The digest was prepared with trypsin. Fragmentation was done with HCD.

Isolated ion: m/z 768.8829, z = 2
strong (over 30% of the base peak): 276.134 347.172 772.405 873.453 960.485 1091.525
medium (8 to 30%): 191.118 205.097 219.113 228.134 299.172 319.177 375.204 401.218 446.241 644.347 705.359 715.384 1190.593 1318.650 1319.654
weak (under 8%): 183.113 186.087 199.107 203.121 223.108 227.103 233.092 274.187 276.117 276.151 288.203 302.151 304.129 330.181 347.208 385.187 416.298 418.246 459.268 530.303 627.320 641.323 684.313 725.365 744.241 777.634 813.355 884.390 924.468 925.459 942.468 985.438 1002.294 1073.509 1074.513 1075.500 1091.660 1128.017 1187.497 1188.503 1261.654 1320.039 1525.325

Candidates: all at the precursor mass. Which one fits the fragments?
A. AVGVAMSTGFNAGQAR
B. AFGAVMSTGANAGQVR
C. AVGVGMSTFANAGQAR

Selected: B, AFGAVMSTGANAGQVR.

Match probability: 0.99
What each peak is: 186.087 AN internal | 191.118 a2 | 205.097 FG internal | 219.113 b2 | 228.134 QV internal | 274.187 y2 | 276.134 b3 | 302.151 AVM internal | 319.177 a4 | 347.172 b4 | 375.204 FGAV internal | 418.246 a5 | 446.241 b5 | 459.268 y4 | 530.303 y5 | 627.320 y6-17 | 644.347 y6 | 715.384 y7 | 772.405 y8 | 873.453 y9 | 942.468 y10-18 | 960.485 y10 | 1073.509 y11-18 | 1074.513 y11-18 13C | 1091.525 y11 | 1190.593 y12 | 1318.650 y14 | 1319.654 y14 13C